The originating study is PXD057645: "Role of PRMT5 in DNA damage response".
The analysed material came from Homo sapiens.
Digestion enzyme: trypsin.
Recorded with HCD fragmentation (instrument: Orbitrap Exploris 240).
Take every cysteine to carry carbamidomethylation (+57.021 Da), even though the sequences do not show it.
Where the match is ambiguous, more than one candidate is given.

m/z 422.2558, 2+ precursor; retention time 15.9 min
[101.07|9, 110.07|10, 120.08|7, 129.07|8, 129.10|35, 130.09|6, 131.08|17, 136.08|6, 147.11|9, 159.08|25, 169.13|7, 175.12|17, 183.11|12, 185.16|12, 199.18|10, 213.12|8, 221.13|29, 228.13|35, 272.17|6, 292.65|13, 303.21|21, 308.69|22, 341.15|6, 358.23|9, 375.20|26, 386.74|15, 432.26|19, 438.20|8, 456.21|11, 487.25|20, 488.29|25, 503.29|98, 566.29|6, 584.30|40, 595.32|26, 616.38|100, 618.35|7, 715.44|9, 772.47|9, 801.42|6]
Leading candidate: AGVLAERK
Probability: 99%
Formula: C36H66N12O11
Mass error: -0.4 ppm
Explained intensity: 53%
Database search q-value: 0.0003
Precursor neutral mass: 842.497 Da
Peaks accounted for: 101.07: a2; 129.07: b2; 129.10: y1-H2O; 130.09: y1-NH3; 147.11: y1; 228.13: b3; 303.21: y2; 308.69: y5 2+; 358.23: y6 2+; 386.74: y7 2+; 432.26: y3; 503.29: y4; 616.38: y5; 715.44: y6; 772.47: y7